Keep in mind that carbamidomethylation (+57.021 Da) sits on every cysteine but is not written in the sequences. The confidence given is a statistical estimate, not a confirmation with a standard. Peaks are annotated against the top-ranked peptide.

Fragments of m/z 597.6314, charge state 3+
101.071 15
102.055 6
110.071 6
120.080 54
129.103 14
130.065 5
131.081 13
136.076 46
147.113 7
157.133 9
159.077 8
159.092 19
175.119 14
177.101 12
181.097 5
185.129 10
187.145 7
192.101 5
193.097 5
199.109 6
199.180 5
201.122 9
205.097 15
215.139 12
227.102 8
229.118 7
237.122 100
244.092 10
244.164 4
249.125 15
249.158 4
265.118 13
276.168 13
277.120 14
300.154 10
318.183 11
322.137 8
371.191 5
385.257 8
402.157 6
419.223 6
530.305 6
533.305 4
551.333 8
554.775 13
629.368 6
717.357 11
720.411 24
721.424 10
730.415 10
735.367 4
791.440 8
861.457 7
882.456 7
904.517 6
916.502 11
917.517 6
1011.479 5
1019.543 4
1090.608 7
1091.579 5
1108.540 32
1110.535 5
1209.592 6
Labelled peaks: {"175.119": "y1", "276.168": "y2", "533.305": "y4", "735.367": "y5", "882.456": "y6", "1011.479": "y7", "1108.540": "y8", "554.775": "y8++", "1209.592": "y9", "265.118": "b2", "322.137": "b3", "717.357": "y5-H2O", "237.122": "a2", "177.101": "int GF-CO", "181.097": "int TP-H2O", "187.145": "int LT-CO", "199.109": "int TP", "205.097": "int GF", "215.139": "int LT", "227.102": "int PE", "249.125": "int EF-CO", "277.120": "int EF", "318.183": "int GFL", "102.055": "immonium E", "120.080": "immonium F", "136.076": "immonium Y", "159.092": "immonium W"}
Possible identities:
1. TYGFLTPEFW[+15.9949]KETR 75%
Precursor neutral mass: 1789.872 Da

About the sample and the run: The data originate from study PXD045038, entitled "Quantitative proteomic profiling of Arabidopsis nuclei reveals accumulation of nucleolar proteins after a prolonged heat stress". Species: Arabidopsis thaliana. The sample: strain: Col-0; material: seedling nuclei; time: 15-day-old seedlings; medium: MS medium with 1% sucrose; extract: nuclear protein extract. The protease used was trypsin. The peptides were measured on Q Exactive Plus.